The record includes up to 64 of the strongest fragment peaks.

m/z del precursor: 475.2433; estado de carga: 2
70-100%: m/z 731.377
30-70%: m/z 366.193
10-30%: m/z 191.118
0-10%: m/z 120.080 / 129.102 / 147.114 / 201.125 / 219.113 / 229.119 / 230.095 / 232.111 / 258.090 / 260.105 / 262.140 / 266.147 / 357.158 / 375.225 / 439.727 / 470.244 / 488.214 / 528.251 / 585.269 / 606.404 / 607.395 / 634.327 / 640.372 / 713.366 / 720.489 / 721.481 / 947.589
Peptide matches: {"AFPC(cam)VLDK": "almost certain, 99%"}
Mods: carbamidomethylation on C4
Error: -1.9 ppm
Matched intensity: 93%
Bond coverage: 6 of 7
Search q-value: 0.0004
Protein's organism: Sus scrofa
Observed mass: 948.472 Da
Order taken from the database: C4-V5
Assigned peaks: y1 at 147.114, y2 at 262.140, y3 at 375.225, y5 at 634.327, y6 at 731.377, y6^2+ at 366.193, y7^2+ at 439.727, b2 at 219.113, y1-18 at 129.102, y6-18 at 713.366, a2 at 191.118, LD-28 internal at 201.125, LD internal at 229.119, PC(cam)-28 internal at 230.095, C(cam)V-28 internal at 232.111, PC(cam) internal at 258.090, C(cam)V internal at 260.105, PC(cam)V internal at 357.158, PC(cam)VL internal at 470.244, PC(cam)VLD internal at 585.269, imm(F) at 120.080

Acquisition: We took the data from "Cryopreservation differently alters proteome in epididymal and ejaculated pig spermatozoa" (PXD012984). Biological source: Sus scrofa domesticus. Recorded for this sample: material: spermatozoa. Protein digestion was performed with trypsin. Recorded on TripleTOF 5600.